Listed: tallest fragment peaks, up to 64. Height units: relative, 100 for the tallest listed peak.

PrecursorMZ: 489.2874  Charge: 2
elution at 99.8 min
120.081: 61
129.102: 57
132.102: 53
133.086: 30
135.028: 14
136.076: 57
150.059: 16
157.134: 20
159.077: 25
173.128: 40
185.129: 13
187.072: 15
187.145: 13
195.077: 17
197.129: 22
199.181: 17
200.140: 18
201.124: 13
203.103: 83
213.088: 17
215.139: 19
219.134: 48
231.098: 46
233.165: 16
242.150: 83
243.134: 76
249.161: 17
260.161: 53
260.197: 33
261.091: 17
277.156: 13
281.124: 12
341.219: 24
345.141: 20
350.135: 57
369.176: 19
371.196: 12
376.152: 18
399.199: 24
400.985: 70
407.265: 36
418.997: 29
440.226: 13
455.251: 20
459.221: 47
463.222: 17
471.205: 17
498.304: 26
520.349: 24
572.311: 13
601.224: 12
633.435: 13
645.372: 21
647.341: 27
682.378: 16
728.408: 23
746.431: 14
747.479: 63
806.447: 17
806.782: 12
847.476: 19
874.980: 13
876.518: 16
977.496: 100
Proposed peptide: TENILFKL
Estimated confidence: 99%
Modifications: none | Elemental formula: C46H76N10O13 | Matched intensity: 26% | Cleavages seen: 7 of 7 | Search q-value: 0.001 | Source protein: Interleukin-33 (IL33, O95760) | Protein positions: 260-267 | Protein's organism: Homo sapiens | Observed mass: 976.560 Da
Fragment ions:
120.081: 61 F immonium
129.102: 57 unknown
132.102: 53 y1
133.086: 30 unknown
135.028: 14 unknown
136.076: 57 unknown
150.059: 16 unknown
157.134: 20 unknown
159.077: 25 unknown
173.128: 40 unknown
185.129: 13 unknown
187.072: 15 unknown
187.145: 13 unknown
195.077: 17 unknown
197.129: 22 unknown
199.181: 17 unknown
200.140: 18 unknown
201.124: 13 unknown
203.103: 83 a2
213.088: 17 b2-H2O
215.139: 19 unknown
219.134: 48 unknown
231.098: 46 b2
233.165: 16 unknown
242.150: 83 unknown
243.134: 76 unknown
249.161: 17 unknown
260.161: 53 unknown
260.197: 33 y2
261.091: 17 unknown
277.156: 13 unknown
281.124: 12 unknown
341.219: 24 internal-NIL
345.141: 20 b3
350.135: 57 unknown
369.176: 19 unknown
371.196: 12 unknown
376.152: 18 unknown
399.199: 24 unknown
400.985: 70 unknown
407.265: 36 y3
418.997: 29 unknown
440.226: 13 unknown
455.251: 20 unknown
459.221: 47 unknown
463.222: 17 unknown
471.205: 17 unknown
498.304: 26 unknown
520.349: 24 y4
572.311: 13 unknown
601.224: 12 unknown
633.435: 13 y5
645.372: 21 unknown
647.341: 27 unknown
682.378: 16 unknown
728.408: 23 unknown
746.431: 14 unknown
747.479: 63 y6
806.447: 17 unknown
806.782: 12 unknown
847.476: 19 unknown
874.980: 13 unknown
876.518: 16 y7
977.496: 100 unknown

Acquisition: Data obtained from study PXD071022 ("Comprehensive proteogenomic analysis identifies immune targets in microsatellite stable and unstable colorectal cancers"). The sample is from Homo sapiens. Sample details: material: primary tumor tissue (colon); clinical group: colorectal adenocarcinoma; extract: HLA class I peptides (W6/32 immunoprecipitation). Digestion protocol: none (no protease). Instrument: Orbitrap Ascend.